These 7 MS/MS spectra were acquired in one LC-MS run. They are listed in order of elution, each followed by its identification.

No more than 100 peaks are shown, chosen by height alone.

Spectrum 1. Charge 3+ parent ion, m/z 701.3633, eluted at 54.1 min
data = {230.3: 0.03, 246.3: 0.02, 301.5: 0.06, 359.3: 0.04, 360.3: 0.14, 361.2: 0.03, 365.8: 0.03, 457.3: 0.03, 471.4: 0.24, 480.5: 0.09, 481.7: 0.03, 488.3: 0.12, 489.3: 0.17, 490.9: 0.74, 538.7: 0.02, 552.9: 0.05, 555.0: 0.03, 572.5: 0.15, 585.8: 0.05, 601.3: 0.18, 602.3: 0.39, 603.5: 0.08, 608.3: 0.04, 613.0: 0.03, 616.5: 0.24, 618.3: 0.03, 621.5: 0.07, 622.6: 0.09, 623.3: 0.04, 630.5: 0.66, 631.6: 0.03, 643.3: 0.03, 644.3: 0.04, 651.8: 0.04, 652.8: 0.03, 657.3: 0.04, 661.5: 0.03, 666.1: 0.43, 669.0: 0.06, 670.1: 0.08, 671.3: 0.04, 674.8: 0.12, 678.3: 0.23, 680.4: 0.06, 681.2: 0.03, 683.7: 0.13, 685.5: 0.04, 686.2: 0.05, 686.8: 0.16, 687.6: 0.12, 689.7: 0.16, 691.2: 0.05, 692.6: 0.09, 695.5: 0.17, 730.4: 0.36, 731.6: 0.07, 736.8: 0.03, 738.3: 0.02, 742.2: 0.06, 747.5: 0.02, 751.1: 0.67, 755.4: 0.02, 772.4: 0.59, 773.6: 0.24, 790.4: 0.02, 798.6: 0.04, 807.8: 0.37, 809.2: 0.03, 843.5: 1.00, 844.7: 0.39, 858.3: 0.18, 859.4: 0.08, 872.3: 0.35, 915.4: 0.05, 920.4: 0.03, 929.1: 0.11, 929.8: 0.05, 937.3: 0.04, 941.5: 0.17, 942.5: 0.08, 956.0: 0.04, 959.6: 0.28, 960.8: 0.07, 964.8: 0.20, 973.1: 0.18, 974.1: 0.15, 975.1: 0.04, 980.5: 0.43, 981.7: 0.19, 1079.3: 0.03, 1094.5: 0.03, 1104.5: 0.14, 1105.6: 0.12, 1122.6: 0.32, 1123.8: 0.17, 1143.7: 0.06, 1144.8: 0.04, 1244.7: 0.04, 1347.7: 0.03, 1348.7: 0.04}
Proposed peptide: (+229.16)-EELEQTYHAK(+42.01)LENAR, secure, 99%
Bond coverage: 14 of 14; Measured neutral mass: 2101.068 Da
Ion assignments: 360.3: y3, 489.3: y4, 602.3: y5, 772.4: y6, 843.5: y7, 980.5: y8, 490.9: y8(2+), 1143.7: y9, 572.5: y9(2+), 1244.7: y10, 686.8: y11(2+), 359.3: b1, 488.3: b2, 601.3: b3, 730.4: b4, 858.3: b5, 959.6: b6, 480.5: b6(2+), 1122.6: b7, 630.5: b8(2+), 666.1: b9(2+), 751.1: b10(2+), 929.1: b13(2+), 964.8: b14(2+), 755.4: y6-17, 941.5: b6-18, 1104.5: b7-18, 807.8: y13(2+) or b11(2+), 872.3: b12(2+) or y14(2+), 695.5: prec-18(3+), 361.2: y3+i, 603.5: y5+i, 731.6: b4+i, 773.6: y6+i, 859.4: b5+i, 960.8: b6+i, 981.7: y8+i, 1105.6: b7-18+i, 1123.8: b7+i, 1144.8: y9+i

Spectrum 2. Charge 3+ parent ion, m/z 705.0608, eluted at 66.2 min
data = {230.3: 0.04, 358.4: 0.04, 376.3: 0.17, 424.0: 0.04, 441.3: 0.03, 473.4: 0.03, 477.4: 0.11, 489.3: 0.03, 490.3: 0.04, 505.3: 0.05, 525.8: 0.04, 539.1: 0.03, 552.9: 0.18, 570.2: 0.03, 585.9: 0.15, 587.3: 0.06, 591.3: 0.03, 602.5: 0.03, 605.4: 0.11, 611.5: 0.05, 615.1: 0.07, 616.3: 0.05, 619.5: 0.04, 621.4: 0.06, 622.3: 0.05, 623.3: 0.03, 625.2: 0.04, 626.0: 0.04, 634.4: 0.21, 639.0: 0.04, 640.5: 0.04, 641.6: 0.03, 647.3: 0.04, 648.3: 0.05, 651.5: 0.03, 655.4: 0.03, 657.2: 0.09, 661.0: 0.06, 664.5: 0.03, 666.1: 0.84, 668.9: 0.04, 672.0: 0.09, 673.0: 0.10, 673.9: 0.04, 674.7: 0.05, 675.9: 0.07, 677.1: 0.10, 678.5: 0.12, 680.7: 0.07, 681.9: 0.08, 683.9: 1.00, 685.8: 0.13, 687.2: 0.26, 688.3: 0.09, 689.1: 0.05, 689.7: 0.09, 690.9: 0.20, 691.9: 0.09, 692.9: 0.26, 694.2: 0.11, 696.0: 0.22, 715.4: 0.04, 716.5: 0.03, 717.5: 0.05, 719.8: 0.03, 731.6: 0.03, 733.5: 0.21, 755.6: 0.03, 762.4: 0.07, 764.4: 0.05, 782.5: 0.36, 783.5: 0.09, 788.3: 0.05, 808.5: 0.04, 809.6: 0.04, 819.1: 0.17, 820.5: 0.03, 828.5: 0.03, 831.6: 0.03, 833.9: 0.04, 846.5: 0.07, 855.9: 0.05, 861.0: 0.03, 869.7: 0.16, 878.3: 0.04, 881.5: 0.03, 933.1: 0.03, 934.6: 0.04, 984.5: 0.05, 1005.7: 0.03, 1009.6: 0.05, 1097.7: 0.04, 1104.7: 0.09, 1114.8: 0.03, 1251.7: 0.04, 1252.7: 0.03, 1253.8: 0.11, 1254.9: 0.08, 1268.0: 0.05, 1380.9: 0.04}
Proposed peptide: (+229.16)-ENFILYEEIGRGSK(+229.16), secure, 98%
Bond coverage: 4 of 13; Measured neutral mass: 2112.161 Da
Ion assignments: 376.3: y1, 1104.7: y8, 552.9: y8(2+), 878.3: y13(2+), 585.9: y13(3+), 473.4: b2, 1009.6: b6, 869.7: b13(2+), 634.4: y9(2+) or b8(2+), 681.9: b9-18(2+) or y10-18(2+), 690.9: y10(2+) or b9(2+), 733.5: y5 or b4

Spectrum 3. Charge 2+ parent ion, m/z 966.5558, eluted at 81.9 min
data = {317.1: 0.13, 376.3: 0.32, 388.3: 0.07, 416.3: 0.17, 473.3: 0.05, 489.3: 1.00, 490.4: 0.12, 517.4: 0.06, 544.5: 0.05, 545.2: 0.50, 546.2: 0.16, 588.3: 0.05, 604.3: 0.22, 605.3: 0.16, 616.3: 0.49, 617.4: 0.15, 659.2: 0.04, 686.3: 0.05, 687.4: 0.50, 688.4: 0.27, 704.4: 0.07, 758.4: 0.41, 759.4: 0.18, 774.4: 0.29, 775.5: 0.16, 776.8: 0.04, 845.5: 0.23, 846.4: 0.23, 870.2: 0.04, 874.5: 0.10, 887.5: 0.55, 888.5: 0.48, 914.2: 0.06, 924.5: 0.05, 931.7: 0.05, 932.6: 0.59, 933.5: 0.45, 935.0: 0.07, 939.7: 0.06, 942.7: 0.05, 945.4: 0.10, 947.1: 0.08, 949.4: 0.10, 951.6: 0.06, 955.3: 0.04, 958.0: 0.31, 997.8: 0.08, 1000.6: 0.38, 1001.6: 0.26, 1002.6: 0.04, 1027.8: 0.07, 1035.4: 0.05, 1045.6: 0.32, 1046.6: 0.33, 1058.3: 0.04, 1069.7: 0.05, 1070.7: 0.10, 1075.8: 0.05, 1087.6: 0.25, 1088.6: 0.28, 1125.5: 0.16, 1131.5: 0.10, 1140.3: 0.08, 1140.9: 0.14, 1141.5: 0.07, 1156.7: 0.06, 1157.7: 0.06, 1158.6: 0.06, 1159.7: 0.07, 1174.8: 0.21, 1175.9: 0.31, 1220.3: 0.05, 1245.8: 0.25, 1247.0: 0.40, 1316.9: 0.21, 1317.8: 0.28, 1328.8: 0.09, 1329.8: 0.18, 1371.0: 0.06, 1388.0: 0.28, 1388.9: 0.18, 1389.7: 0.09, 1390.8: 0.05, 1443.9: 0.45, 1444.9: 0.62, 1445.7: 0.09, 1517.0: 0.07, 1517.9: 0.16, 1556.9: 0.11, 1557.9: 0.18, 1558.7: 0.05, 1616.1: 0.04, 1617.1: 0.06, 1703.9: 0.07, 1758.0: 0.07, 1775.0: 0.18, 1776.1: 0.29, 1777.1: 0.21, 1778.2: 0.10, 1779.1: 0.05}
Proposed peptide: (+229.16)-SVEAAAELSAK(+42.01)DLK(+229.16), secure, 99%
Bond coverage: 13 of 13; Measured neutral mass: 1931.097 Da
Ion assignments: 376.3: y1, 489.3: y2, 604.3: y3, 774.4: y4, 845.5: y5, 932.6: y6, 1045.6: y7, 1174.8: y8, 1245.8: y9, 1316.9: y10, 317.1: b1, 416.3: b2, 545.2: b3, 616.3: b4, 687.4: b5, 758.4: b6, 887.5: b7, 1000.6: b8, 1087.6: b9, 1158.6: b10, 1328.8: b11, 1443.9: b12, 1556.9: b13, 1027.8: y7-18, 1156.7: y8-18, 1069.7: b9-18, 1141.5: b10-17, 388.3: a2, 517.4: a3, 588.3: a4, 958.0: prec-18(2+), 490.4: y2+i, 546.2: b3+i, 617.4: b4+i, 688.4: b5+i, 759.4: b6+i, 775.5: y4+i, 933.5: y6+i, 1001.6: b8+i

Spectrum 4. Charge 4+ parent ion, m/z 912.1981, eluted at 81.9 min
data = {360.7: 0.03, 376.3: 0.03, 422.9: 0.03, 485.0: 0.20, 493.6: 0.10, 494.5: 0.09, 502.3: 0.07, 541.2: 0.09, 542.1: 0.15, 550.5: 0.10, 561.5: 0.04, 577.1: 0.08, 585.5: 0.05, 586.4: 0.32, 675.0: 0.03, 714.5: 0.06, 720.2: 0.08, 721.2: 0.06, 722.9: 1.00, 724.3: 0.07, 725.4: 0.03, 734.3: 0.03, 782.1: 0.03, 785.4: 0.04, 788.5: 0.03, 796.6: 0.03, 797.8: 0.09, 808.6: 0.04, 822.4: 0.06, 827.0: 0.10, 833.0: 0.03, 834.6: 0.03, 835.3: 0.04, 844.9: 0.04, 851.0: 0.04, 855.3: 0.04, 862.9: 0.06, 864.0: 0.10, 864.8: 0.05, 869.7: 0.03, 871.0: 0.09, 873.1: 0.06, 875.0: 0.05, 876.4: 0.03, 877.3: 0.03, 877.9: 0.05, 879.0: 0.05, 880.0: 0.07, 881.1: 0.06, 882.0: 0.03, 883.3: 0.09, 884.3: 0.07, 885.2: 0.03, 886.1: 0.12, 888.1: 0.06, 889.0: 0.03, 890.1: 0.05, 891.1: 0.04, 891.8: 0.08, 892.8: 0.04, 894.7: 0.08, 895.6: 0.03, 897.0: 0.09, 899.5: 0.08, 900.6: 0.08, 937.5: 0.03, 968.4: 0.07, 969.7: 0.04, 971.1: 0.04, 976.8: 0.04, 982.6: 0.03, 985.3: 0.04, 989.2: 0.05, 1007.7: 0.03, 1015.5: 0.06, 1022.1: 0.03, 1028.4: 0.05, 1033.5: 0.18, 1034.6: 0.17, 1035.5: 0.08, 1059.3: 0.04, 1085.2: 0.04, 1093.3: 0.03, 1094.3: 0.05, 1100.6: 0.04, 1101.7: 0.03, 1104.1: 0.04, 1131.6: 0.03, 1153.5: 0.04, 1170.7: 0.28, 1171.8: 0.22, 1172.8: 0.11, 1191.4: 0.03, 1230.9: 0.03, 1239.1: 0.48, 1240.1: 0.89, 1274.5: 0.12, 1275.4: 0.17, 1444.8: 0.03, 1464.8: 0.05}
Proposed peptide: (+229.16)-GGGTPDANSLAPPGK(+42.01)AGGGSGPQPPPGLVYPC(+57.02)GAC(+57.02)R, probable, 90%
Bond coverage: 7 of 35; Measured neutral mass: 3644.763 Da
Ion assignments: 720.2: y6, 883.3: y7, 1239.1: y25(2+), 1274.5: y26(2+), 502.3: b4, 785.4: b7, 899.5: b8, 550.5: b10(2+), 1170.7: b11, 968.4: b9-18, 884.3: y7+i, 1171.8: b11+i

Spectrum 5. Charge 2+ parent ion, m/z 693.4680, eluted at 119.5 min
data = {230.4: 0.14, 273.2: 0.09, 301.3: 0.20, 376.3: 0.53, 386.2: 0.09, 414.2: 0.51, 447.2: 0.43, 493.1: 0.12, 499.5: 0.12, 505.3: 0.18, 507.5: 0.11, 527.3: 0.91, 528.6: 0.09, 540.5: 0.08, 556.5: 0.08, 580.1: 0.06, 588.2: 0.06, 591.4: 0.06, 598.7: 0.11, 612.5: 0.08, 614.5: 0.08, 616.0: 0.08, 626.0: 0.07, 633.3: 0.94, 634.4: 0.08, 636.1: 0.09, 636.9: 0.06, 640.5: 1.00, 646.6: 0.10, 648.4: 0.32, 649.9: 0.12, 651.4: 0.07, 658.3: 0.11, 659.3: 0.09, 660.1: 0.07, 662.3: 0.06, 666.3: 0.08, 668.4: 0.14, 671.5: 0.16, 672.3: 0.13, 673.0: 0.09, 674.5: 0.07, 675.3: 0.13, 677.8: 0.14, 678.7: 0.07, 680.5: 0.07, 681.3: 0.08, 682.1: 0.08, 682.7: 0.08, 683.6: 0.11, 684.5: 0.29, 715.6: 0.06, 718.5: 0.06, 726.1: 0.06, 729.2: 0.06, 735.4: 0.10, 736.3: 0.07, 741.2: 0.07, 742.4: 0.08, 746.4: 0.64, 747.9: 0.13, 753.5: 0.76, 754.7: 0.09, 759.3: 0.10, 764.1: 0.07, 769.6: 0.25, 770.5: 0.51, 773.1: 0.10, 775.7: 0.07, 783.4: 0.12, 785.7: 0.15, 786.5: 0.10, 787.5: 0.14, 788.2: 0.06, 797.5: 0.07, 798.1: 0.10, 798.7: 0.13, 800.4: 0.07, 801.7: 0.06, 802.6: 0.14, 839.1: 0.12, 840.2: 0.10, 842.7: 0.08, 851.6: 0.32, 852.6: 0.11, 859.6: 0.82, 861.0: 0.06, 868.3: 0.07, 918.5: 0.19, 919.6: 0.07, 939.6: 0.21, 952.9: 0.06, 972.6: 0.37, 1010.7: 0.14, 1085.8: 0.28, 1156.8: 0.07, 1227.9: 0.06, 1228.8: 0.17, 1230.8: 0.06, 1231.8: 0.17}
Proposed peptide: (+229.16)-ALIIIWAK(+229.16), secure, 99%
Bond coverage: 7 of 7; Measured neutral mass: 1384.921 Da
Ion assignments: 376.3: y1, 447.2: y2, 633.3: y3, 746.4: y4, 859.6: y5, 972.6: y6, 1085.8: y7, 301.3: b1, 414.2: b2, 527.3: b3, 640.5: b4, 753.5: b5, 939.6: b6, 1010.7: b7, 273.2: a1, 386.2: a2, 499.5: a3, 684.5: prec-18(2+), 634.4: y3+i, 754.7: b5+i

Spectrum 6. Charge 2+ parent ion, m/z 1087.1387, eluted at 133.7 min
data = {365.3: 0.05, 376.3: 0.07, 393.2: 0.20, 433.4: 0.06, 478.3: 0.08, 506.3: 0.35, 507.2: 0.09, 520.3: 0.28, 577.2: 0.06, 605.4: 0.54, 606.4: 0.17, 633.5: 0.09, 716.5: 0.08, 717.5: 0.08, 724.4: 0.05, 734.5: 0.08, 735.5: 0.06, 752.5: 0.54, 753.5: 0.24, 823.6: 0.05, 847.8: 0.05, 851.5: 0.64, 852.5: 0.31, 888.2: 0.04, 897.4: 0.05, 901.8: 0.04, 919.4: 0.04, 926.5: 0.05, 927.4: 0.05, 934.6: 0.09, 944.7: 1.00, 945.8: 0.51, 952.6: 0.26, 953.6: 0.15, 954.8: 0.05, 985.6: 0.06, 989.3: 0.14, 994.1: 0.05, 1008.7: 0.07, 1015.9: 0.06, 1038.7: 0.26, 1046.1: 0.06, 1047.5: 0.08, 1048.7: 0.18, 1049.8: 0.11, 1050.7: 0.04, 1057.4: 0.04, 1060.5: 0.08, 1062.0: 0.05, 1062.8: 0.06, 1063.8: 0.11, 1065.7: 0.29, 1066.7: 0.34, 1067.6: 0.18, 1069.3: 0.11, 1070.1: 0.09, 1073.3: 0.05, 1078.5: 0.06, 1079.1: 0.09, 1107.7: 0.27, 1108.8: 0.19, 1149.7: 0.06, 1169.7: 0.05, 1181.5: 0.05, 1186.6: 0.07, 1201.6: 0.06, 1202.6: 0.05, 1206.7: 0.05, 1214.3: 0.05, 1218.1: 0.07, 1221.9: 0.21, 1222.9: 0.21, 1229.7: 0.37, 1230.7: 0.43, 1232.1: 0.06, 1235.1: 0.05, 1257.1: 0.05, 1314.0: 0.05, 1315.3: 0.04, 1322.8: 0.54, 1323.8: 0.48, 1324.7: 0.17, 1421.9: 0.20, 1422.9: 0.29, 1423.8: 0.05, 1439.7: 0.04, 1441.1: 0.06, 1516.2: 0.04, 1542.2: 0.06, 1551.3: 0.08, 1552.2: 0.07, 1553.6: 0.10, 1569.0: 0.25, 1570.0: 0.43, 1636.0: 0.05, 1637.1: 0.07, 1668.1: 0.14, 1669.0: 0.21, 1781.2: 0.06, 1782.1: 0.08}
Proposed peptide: (+229.16)-YIVFVTNYPLTISGK(+229.16), secure, 99%
Bond coverage: 13 of 14; Measured neutral mass: 2172.263 Da
Ion assignments: 376.3: y1, 433.4: y2, 520.3: y3, 633.5: y4, 944.7: y7, 1107.7: y8, 1221.9: y9, 1322.8: y10, 1421.9: y11, 1569.0: y12, 1668.1: y13, 393.2: b1, 506.3: b2, 605.4: b3, 752.5: b4, 851.5: b5, 952.6: b6, 1066.7: b7, 1229.7: b8, 1439.7: b10, 716.5: y5-18, 717.5: y5-17, 934.6: b6-18, 1048.7: b7-18, 1422.9: b10-17, 1636.0: b12-18, 1637.1: b12-17, 365.3: a1, 478.3: a2, 724.4: a4, 823.6: a5, 1038.7: a7, 734.5: y5 or b4-18, 507.2: b2+i, 606.4: b3+i, 753.5: b4+i, 852.5: b5+i, 945.8: y7+i, 953.6: b6+i, 1049.8: b7-18+i, 1067.6: b7+i, 1108.8: y8+i, 1323.8: y10+i, 1423.8: b10-17+i

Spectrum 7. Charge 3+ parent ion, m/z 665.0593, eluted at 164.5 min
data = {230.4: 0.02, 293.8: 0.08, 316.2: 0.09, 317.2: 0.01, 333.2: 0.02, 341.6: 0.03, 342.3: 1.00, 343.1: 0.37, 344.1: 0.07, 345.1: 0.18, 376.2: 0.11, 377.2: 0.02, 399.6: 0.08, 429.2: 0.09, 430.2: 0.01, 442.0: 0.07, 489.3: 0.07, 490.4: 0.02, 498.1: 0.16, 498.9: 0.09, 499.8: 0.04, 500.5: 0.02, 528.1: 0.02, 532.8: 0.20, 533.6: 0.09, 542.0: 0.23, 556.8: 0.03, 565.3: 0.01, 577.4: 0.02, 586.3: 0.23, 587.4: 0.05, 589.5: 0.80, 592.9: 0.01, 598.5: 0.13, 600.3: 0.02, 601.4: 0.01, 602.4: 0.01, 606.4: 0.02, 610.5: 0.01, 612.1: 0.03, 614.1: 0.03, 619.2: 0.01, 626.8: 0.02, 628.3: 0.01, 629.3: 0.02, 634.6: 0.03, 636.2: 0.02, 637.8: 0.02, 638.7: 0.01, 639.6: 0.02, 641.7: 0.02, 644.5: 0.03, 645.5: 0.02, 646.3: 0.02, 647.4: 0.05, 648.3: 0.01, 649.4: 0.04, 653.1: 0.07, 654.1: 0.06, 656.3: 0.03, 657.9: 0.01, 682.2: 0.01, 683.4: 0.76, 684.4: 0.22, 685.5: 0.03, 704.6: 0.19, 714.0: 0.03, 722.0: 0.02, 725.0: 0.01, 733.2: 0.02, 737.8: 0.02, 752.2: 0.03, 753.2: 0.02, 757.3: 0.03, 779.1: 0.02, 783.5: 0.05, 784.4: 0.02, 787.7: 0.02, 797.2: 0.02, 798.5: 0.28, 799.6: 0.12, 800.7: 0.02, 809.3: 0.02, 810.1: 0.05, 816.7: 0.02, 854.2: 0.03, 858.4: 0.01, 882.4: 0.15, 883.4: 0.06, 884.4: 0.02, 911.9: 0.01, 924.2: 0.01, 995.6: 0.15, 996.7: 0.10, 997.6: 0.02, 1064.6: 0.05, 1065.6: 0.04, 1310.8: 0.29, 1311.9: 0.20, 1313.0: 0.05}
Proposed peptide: (+229.16)-QMFFVISLDPPIK(+229.16), secure, 99%
Bond coverage: 9 of 12; Measured neutral mass: 1992.156 Da
Ion assignments: 376.2: y1, 586.3: y3, 293.8: y3(2+), 683.4: y4, 342.3: y4(2+), 798.5: y5, 399.6: y5(2+), 636.2: b3, 783.5: b4, 882.4: b5, 995.6: b6, 498.1: b6(2+), 542.0: b7(2+), 598.5: b8(2+), 704.6: b10(2+), 1064.6: b7-18, 532.8: b7-18(2+), 589.5: b8-18(2+), 377.2: y1+i, 587.4: y3+i, 684.4: y4+i, 784.4: b4+i, 799.6: y5+i, 883.4: b5+i, 996.7: b6+i

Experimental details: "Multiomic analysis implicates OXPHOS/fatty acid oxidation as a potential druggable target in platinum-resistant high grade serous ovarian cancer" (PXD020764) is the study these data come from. The origin of the sample is Homo sapiens. Sample details: material: cells; health: high grade serous ovarian cancer; extract: acetyl-lysine peptide enrichment (acetylome); multiplexed conditions: cell line pairs (platinum-sensitive and resistant), carboplatin 8 h, 24 h or vehicle, plus bridge channel. Proteins were digested with trypsin. Fragment spectra were generated by CID and measured on Orbitrap Fusion. Fragments were measured at unit resolution, so match them within 0.5 m/z.